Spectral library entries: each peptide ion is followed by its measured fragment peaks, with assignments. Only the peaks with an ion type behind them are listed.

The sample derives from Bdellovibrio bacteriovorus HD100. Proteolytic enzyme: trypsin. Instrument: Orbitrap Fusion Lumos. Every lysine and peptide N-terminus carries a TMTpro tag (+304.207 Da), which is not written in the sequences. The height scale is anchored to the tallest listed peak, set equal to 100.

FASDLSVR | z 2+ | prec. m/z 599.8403
257.16 [7] [y2-NH3]
274.19 [5] [y2]
305.21 [8] [tag ion]
344.19 [7] [y3-NH3]
361.22 [5] [y3]
452.28 [12] [b1]
474.30 [100] [y4]
523.32 [6] [b2]
590.83 [4] [precursor-H2O++]
610.35 [4] [b3]
676.36 [4] [y6]
725.38 [57] [b4]
747.40 [11] [y7]
810.47 [1] [a5]
838.46 [12] [b5]
897.50 [2] [a6]
907.48 [13] [b6-H2O]
925.49 [18] [b6]
Probability correct: 99%

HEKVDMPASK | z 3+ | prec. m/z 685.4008
305.21 [33] [tag ion]
414.28 [11] [a1]
442.27 [24] [b1]
451.32 [40] [y1]
502.31 [19] [b3++]
538.35 [33] [y2]
551.85 [13] [b4++]
571.32 [22] [b2]
609.36 [100] [b5++]
674.88 [29] [b6++]
706.44 [82] [y4]
758.93 [7] [b8++]
759.43 [10] [b8++ isotope]
837.48 [45] [y5]
1051.57 [8] [y7]
1348.76 [7] [b6]
1349.76 [8] [b6 isotope]
Probability correct: 99%

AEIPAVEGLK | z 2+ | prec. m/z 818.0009
305.21 [13] [tag ion]
376.25 [17] [b1]
451.32 [27] [y1]
505.29 [49] [b2]
590.38 [17] [a3]
618.38 [100] [b3]
621.43 [21] [y3]
750.47 [20] [y4]
1017.62 [58] [y7]
Probability correct: 99%

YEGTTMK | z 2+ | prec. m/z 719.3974
305.21 [56] [tag ion]
440.28 [29] [a1]
451.32 [100] [y1]
468.28 [98] [b1]
582.36 [53] [y2]
597.32 [51] [b2]
654.34 [32] [b3]
683.40 [46] [y3]
727.39 [22] [a4]
755.38 [28] [b4]
784.46 [27] [y4]
838.42 [31] [b5-H2O]
841.47 [87] [y5]
856.44 [48] [b5]
959.49 [28] [a6]
970.52 [65] [y6]
987.47 [35] [b6]
Probability correct: 99%

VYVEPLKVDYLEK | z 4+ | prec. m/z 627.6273
136.08 [29] [Imm-Y]
211.14 [6] [internal PL]
229.12 [3] [internal VE]
251.10 [6] [internal DY-CO]
279.10 [4] [internal DY]
281.68 [5] [y2-H2O++]
305.21 [26] [tag ion]
376.29 [10] [a1]
404.28 [47] [b1]
451.32 [61] [y1]
539.35 [5] [a2]
546.39 [5] [internal LK]
562.35 [15] [y2-H2O]
567.34 [100] [b2]
580.36 [81] [y2]
638.42 [8] [a3]
643.44 [20] [internal PLK]
647.40 [20] [internal KVD]
666.41 [76] [b3]
693.45 [27] [y3]
710.45 [5] [b7-H2O++]
719.45 [26] [b7++]
751.95 [12] [y7++]
760.49 [6] [internal LKVD]
767.46 [8] [a4]
795.46 [83] [b4]
826.50 [43] [b9++]
856.51 [15] [y4]
857.02 [14] [y9++]
908.03 [6] [b10++]
971.53 [14] [y5]
1070.60 [4] [y6]
Probability correct: 99%

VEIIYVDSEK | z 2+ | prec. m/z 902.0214
305.21 [31] [tag ion]
376.29 [31] [a1]
404.28 [51] [b1]
451.32 [45] [y1]
533.32 [88] [b2]
618.41 [21] [a3]
646.41 [100] [b3]
667.39 [76] [y3]
759.49 [74] [b4]
782.42 [48] [y4]
922.56 [53] [b5]
1021.62 [30] [b6]
1044.56 [65] [y6]
1136.66 [39] [b7]
Probability correct: 99%